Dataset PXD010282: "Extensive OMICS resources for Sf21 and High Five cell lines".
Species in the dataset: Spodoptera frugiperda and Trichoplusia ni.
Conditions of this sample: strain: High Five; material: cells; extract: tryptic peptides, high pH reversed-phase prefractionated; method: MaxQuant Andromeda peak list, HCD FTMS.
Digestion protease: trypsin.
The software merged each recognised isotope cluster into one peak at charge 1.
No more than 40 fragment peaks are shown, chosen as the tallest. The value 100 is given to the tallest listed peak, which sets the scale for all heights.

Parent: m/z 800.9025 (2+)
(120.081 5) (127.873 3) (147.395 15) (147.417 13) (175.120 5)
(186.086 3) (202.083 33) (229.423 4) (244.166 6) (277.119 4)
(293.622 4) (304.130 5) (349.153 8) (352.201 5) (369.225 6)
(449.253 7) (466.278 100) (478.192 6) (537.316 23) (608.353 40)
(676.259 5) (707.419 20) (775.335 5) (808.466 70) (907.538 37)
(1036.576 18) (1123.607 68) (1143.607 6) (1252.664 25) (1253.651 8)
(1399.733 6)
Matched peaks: y1 +R (175.120); y3 +PP (369.225); y4 +P (466.278); y5 +A (537.316); y6 +A (608.353); y7 +V (707.419); y8 +T (808.466); y9 +V (907.538); y10 +E (1036.576); y11 +S (1123.607); y12 +E (1252.664); y13 +F (1399.733); b2 +SN (202.083); b3 +F (349.153); b4 +E (478.192); y3-NH3 (352.201); y4-NH3 (449.253); b6-H2O (676.259); b7-H2O (775.335); int. FE (277.119); immonium F (120.081)
First choice: SNFESEVTVAAPPPR
Confidence: 99%
Competing matches: n/a
Monoisotopic mass: 1599.7893 Da; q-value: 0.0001; Protein match: Membrane-associated progesterone receptor component 1 (LOC113507187, A0A7E5WZI4); Protein positions: 35-49; Species: Trichoplusia ni; Measured neutral mass: 1599.790 Da; Order taken from the database: S1-N2